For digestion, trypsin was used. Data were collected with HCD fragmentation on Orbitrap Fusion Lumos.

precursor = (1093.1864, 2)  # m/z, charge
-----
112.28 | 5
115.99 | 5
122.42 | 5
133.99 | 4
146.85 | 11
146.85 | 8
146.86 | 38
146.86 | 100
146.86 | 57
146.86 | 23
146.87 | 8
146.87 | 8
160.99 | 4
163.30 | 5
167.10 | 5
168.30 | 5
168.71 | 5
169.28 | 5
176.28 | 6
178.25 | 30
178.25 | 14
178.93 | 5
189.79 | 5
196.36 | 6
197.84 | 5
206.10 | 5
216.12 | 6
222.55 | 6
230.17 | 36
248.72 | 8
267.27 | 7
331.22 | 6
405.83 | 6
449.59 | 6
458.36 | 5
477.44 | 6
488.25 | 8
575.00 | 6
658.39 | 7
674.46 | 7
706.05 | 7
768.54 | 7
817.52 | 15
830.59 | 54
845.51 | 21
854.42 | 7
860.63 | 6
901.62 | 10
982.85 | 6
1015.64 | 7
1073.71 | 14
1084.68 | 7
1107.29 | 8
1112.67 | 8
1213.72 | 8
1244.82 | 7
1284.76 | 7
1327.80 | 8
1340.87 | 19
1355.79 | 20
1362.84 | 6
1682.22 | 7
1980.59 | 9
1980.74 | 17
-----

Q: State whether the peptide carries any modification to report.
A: Yes. Present: a TMT 6/10/11-plex tag on the N-terminus, a TMT 6/10/11-plex tag on K3, a TMT 6/10/11-plex tag on K11 and a TMT 6/10/11-plex tag on K12.

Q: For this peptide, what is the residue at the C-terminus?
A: Lysine [K].

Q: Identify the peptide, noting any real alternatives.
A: [TMT6plex]-EEK[TMT6plex]PAVTAAPK[TMT6plex]K[TMT6plex], 0.99

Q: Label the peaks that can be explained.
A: 830.59 is y(3), 230.17 is cleaved tag, 845.51 is b(3), 1355.79 is b(9), 1340.87 is y(9), 817.52 is a(3), 1073.71 is y(6), 901.62 is y(4), 1213.72 is b(7), 1327.80 is a(9), 1112.67 is b(6), 488.25 is b(2), 1084.68 is parent-NH3++, 1284.76 is b(8), 331.22 is a(1)

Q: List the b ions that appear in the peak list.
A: b2, b3, b6, b7, b8 and b9.

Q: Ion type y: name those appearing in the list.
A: y3, y4, y6 and y9.